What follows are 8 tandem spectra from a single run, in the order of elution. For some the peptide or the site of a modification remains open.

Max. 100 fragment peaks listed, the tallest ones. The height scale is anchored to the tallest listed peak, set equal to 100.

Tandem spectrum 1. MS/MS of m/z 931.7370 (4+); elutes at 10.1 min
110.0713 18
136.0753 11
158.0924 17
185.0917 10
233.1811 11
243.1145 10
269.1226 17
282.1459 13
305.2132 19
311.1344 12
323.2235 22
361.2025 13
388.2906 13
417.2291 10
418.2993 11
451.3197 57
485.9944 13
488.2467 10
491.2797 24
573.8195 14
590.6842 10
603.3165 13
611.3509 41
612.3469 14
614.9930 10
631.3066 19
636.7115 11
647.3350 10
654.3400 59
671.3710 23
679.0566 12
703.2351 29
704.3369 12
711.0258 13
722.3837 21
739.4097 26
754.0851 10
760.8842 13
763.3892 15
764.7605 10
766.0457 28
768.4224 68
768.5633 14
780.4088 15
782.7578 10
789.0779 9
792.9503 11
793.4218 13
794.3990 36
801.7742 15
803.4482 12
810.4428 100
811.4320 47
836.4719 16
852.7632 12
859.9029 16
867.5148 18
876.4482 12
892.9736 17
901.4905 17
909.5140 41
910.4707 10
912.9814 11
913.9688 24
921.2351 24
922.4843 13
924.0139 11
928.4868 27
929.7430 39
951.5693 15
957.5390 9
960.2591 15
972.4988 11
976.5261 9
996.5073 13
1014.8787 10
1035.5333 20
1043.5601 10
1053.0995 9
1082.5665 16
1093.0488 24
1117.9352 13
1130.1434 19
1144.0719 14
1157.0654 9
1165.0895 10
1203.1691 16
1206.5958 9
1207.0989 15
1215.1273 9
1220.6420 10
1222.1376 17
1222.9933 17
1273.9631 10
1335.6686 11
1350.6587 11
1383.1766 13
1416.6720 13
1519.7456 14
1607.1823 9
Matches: {"(tmtpro)-DAYRPTTDADK(tmtpro)IEDEVTRQ(deam)VAQC(cam)K(tmtpro) via the M+1 peak": "45%", "(tmtpro)-DAYRPTTDADK(tmtpro)IEDEVTRQVAQC(cam)K(tmtpro) via the M+2 peak": "25%", "(tmtpro)-DAYRPTTDADK(tmtpro)IEDEVTRQVAQ(deam)C(cam)K(tmtpro) via the M+1 peak": "20%"}
The extra dalton could be deamidation or an isotope peak.
Fragment annotation (best match):
- immonium Y, 136.08
- cleaved tag, 305.21
- y1, 451.32
- b2, 491.28
- y2, 611.35
- b11(3+), 614.99
- b3, 654.34
- y3-NH3, 722.38
- y3, 739.41
- b4-NH3, 793.42
- b4, 810.44
- y5, 909.51
- b11-H2O(2+), 912.98
- b15(2+), 1165.09
- b8-H2O, 1206.60

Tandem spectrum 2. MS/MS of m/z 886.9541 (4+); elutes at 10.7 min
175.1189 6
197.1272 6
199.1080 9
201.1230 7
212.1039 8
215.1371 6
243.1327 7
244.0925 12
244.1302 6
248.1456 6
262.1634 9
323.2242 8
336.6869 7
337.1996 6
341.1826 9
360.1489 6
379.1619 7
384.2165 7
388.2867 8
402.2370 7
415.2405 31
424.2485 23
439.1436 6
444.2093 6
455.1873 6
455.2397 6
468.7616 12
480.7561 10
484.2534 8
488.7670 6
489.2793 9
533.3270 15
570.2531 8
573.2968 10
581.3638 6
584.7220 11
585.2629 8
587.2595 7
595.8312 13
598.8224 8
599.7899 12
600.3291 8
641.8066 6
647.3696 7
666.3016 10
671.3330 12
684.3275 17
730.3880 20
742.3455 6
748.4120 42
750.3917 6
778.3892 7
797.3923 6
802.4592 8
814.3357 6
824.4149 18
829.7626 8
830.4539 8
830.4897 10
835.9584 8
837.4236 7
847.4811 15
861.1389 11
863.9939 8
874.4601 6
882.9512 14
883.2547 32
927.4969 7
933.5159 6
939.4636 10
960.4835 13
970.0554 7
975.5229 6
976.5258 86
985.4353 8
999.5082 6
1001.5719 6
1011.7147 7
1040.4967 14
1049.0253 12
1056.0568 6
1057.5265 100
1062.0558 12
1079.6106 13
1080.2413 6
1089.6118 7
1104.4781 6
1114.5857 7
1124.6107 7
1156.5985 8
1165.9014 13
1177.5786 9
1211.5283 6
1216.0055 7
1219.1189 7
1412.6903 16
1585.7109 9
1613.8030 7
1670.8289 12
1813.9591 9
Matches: {"(tmtpro)-IDNTVEITPTSN(deam)GQVGTLGDAVPTEQLQGER": "65%", "(tmtpro)-IDNTVEITPTSNGQVGTLGDAVPTEQLQGER via the M+1 peak": "25%"}
The extra dalton could be deamidation or an isotope peak.
Fragment annotation (best match):
- y1, 175.12
- internal-GDA, 244.09
- internal-NTVE, 444.21
- b2, 533.33
- b3, 647.37
- y6, 730.39
- b4, 748.41
- b5-NH3, 830.45
- b5, 847.48
- y8, 960.48
- b6, 976.53
- y9-NH3, 1040.50
- y9, 1057.53
- b7, 1089.61
- y10, 1156.60
- y15, 1613.80
- y16, 1670.83

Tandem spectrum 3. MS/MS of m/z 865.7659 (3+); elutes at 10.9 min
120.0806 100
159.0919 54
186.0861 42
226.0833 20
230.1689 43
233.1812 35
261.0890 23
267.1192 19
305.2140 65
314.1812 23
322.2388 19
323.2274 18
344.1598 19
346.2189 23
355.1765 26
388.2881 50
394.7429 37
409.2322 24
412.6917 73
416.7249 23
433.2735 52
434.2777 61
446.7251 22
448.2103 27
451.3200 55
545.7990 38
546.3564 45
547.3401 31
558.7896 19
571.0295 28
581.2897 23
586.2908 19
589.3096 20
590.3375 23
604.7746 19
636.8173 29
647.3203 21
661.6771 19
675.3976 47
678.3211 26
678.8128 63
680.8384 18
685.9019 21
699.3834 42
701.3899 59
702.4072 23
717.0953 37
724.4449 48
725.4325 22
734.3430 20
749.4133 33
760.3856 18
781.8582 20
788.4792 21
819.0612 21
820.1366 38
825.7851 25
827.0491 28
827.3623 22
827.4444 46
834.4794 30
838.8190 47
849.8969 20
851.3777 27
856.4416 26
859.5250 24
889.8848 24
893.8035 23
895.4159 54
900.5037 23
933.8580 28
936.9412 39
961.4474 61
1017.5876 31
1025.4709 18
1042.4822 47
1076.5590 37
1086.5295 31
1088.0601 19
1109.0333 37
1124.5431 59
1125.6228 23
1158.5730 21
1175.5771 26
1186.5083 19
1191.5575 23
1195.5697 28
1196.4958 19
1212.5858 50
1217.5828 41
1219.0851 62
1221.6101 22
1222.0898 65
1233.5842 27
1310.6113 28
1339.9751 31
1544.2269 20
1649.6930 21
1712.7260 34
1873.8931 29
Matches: {"(tmtpro)-QLELAC(cam)ETQEEVDSWK(tmtpro) + a sodium ion in place of a proton (+21.982 Da) (site open)": "40%", "other": "60%"}
Fragment annotation:
- immonium W, 159.09
- cleaved tag, 305.21
- b1, 433.27
- y1, 451.32
- b2, 546.36
- b3, 675.40
- b4, 788.48
- b5, 859.53
- y14(2+), 1025.47

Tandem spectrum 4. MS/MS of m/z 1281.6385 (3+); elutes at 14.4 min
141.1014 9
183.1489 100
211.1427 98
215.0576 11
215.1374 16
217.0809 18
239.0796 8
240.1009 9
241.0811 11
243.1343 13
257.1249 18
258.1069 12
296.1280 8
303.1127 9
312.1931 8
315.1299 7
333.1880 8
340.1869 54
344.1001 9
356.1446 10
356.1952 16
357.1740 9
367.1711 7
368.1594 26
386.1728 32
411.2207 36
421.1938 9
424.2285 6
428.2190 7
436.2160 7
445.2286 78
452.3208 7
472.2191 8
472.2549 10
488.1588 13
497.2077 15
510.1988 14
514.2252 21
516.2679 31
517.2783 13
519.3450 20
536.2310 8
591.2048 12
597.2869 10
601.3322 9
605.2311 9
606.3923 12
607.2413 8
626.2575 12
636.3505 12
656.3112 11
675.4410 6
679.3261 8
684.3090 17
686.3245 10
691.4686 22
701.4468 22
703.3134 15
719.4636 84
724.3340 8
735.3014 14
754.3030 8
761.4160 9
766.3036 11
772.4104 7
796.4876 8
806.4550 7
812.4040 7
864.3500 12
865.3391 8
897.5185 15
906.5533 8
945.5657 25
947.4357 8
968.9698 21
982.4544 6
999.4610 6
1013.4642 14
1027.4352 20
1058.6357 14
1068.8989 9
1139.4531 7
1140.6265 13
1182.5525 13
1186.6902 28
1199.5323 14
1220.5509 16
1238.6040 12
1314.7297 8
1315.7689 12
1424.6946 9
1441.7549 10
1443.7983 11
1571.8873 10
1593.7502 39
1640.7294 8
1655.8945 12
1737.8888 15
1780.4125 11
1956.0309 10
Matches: {"(tmtpro)-TLSLPELEQQQEQQQEQQQEQVQMLAPLES via the M+1 peak": "90%"}
Bonds covered: 9 of 29
Fragment annotation:
- y2-H2O, 217.08
- internal-LPE, 340.19
- internal-QVQ, 356.20
- y4, 445.23
- internal-EQQQ, 514.23
- y5, 516.27
- b2, 519.35
- internal-PELEQ, 597.29
- a4, 691.47
- b4-H2O, 701.45
- b4, 719.46
- b6, 945.57
- b7, 1058.64
- b9, 1315.77
- b10, 1443.80
- b11, 1571.89

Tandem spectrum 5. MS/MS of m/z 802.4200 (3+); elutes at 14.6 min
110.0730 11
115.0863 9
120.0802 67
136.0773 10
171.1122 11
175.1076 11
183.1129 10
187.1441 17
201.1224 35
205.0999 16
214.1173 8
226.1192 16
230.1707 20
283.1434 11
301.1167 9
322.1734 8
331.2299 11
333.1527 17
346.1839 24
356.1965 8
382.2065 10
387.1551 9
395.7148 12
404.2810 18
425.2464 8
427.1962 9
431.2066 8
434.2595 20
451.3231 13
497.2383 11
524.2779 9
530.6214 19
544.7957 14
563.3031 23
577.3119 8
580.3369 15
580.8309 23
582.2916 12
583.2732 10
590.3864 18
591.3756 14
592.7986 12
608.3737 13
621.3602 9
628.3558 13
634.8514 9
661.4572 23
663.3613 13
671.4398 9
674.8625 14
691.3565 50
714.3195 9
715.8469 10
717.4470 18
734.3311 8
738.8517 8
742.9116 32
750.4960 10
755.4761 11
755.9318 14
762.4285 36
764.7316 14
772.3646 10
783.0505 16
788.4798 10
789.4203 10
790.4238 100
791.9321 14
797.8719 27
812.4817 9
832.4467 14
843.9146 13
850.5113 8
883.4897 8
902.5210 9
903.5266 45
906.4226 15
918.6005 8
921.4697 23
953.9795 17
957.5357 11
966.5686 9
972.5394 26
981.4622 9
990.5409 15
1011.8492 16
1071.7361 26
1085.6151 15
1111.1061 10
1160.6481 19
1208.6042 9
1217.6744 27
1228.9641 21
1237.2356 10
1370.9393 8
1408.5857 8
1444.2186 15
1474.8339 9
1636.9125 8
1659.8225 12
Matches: {"(tmtpro)-EEQVISLGPQVAEGENVFGV": "90%"}
Error: -2.7 ppm; Bonds covered: 9 of 19
Fragment annotation:
- immonium F, 120.08
- y2, 175.11
- internal-GEN, 301.12
- y3, 322.17
- internal-GPQV, 382.21
- b1, 434.26
- b2, 563.30
- internal-PQVAEG, 582.29
- a3, 663.36
- b3, 691.36
- a4, 762.43
- b4, 790.42
- b5, 903.53
- b6-H2O, 972.54
- b6, 990.54
- b7-H2O, 1085.62
- b8, 1160.65

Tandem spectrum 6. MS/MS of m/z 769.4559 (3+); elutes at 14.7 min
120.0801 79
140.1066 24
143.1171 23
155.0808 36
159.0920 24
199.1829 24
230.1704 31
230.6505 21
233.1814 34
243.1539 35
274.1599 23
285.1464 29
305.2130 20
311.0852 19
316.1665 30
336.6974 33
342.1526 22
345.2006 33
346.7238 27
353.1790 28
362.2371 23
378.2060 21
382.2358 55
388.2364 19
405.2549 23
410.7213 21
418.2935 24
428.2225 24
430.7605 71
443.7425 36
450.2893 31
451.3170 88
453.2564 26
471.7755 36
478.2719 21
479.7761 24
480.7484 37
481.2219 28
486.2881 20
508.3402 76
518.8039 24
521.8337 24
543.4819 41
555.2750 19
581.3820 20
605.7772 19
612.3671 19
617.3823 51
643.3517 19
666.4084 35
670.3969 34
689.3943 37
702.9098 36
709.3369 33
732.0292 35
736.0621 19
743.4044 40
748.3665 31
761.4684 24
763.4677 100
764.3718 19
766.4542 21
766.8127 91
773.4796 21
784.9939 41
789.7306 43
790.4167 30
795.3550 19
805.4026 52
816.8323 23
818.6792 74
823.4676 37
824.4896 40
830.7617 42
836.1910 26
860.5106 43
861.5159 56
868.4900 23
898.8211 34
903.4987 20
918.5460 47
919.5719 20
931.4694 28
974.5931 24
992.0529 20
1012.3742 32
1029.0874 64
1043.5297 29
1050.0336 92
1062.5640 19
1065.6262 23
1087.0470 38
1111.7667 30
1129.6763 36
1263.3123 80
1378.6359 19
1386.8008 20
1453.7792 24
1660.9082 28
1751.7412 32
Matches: none found

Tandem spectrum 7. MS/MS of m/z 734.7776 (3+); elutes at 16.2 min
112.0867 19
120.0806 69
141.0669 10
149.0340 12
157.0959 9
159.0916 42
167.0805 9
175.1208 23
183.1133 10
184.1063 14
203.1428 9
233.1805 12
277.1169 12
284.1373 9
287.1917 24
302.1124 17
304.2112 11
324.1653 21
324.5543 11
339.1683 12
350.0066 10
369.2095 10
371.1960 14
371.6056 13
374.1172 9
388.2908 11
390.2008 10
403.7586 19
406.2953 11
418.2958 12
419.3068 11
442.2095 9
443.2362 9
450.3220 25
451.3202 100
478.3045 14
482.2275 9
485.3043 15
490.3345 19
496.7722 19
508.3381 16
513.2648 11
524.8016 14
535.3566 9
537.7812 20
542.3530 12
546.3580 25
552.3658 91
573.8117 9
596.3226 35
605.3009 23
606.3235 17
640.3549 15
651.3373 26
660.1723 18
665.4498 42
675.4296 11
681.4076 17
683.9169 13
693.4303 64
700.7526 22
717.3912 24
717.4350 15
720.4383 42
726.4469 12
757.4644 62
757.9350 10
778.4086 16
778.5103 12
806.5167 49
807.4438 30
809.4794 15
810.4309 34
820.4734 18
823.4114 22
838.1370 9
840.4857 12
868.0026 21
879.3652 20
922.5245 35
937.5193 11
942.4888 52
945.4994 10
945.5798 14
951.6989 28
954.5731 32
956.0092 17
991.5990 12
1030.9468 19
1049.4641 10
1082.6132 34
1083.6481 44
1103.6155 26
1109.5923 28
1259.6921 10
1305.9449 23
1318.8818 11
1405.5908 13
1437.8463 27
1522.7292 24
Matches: {"(tmtpro)-LQFLFELPSRLTK(tmtpro) via the M+2 peak": "90%"}
Bonds covered: 8 of 12
Fragment annotation:
- immonium R-NH3, 112.09
- immonium F, 120.08
- internal-LFE, 390.20
- b1, 418.30
- y1, 451.32
- b2, 546.36
- y2, 552.37
- y3, 665.45
- b3, 693.43
- a4, 778.51
- b4, 806.52
- b6, 1082.61

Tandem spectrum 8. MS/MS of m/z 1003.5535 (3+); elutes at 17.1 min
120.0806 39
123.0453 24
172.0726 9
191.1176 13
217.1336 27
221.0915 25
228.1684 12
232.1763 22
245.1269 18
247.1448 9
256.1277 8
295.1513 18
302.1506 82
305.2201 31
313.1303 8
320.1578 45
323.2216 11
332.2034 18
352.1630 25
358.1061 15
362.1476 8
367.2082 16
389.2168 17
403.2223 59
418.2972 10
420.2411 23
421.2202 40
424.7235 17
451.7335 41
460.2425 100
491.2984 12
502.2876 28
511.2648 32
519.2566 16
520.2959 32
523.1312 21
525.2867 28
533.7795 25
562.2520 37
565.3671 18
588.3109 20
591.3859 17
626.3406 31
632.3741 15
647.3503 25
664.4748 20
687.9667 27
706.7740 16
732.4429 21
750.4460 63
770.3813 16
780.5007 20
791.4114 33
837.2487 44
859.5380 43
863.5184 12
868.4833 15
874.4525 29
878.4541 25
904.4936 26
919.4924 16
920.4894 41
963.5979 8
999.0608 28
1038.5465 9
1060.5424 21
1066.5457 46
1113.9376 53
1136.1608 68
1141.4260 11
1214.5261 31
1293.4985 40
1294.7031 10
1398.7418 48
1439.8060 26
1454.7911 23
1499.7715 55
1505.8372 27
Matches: {"(tmtpro)-DVSGNAAFLAFTPFGFVVLQGNK(tmtpro) via the M+1 peak": "70%", "other": "30%"}
Fragment annotation:
- immonium F, 120.08
- y4-NH3(2+), 367.21
- b1, 420.24
- y2, 565.37
- y4, 750.45
- y5, 863.52
- b7, 919.49
- b7 isotope, 920.49
- a8, 1038.55
- b8, 1066.55
- y22(2+), 1294.70

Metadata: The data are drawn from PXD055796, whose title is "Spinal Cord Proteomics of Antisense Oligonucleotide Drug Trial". The sample is from Homo sapiens. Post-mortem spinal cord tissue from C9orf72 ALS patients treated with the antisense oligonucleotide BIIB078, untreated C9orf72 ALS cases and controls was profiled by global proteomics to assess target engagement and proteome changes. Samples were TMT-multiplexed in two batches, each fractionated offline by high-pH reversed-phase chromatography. Recorded for this sample: run type: fraction series; material: spinal cord tissue; extract: high-pH reversed-phase peptide fraction; fraction: 54. Enzymatic digestion was performed using trypsin. For these measurements the instrument was Orbitrap Astral and fragmentation was done by HCD.